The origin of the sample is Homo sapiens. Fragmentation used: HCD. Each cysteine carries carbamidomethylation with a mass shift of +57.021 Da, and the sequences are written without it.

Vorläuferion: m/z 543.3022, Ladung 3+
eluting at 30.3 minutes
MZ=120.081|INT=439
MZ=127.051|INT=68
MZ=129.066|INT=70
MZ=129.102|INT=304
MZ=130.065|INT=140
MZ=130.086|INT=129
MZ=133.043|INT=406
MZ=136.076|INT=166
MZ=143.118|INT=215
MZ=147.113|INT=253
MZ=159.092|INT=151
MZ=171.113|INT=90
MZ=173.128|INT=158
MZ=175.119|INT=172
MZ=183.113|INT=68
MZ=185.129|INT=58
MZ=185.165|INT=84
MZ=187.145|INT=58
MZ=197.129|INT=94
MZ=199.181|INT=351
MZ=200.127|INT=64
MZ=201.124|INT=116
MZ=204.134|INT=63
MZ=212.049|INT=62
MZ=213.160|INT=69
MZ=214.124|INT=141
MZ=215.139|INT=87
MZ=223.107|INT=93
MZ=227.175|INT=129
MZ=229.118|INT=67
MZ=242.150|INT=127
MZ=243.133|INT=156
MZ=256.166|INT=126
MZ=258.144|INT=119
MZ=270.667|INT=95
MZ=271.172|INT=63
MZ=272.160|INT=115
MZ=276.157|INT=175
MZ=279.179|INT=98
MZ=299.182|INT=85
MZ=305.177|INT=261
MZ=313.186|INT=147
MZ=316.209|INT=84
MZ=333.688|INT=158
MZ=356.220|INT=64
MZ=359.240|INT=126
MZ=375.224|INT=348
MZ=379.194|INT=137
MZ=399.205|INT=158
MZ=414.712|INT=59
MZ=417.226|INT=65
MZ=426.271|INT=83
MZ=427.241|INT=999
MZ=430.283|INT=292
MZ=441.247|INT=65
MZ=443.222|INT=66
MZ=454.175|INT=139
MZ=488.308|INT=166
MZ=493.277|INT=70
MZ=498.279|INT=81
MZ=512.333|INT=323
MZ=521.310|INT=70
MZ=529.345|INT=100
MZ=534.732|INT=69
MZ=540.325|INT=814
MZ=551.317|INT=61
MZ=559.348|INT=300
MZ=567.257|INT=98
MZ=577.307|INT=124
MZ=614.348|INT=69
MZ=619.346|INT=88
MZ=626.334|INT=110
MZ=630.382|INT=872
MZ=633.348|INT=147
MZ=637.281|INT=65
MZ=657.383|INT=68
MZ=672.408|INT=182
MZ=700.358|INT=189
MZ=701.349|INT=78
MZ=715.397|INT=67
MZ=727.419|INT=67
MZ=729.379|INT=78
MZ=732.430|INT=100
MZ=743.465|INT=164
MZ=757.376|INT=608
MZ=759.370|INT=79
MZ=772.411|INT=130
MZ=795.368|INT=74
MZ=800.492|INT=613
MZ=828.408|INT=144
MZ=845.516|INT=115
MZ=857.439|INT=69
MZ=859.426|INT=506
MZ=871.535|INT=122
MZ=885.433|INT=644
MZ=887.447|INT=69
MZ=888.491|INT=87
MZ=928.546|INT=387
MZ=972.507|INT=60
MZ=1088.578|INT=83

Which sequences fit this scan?
#1 RAAQLCGAGLAAIVEK (99%)

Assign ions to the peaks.
ion	m/z
b4	427.241
y6	630.382
b5	540.325
b9	885.433
y8	800.492
b7	757.376
imm C(cam)	133.043
y10	928.546
y3	375.224
a5	512.333
y1-H2O	129.102
y5	559.348
y1	147.113
int(GL-CO)	143.118
b6	700.358
y2	276.157
y4	488.308
y7	743.465
int(AQL)	313.186
b8	828.408
b4 2+	214.124
b7 2+	379.194
y1-NH3	130.086
int(QL)	242.150
int(LAA)	256.166
y2-H2O	258.144
int(VE-CO)	201.124
b5 2+	270.667
int(GL)	171.113
b3	299.182
int(IV-CO)	185.165
y11	1088.578
a7	729.379
int(GA)	129.066
a9	857.439
int(IV)	213.160
int(VE)	229.118
b9 2+	443.222
y5-H2O 2+	271.172
b8 2+	414.712
int(LA)	185.129

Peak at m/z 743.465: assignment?
That peak, m/z 743.465, is y7: the last 7 residues (LAAIVEK), charge 1+.

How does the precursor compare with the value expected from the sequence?
Calculation gives m/z 543.3031, hence an error of -1.7 ppm.

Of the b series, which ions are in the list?
b3, b4, b5, b6, b7, b8 and b9.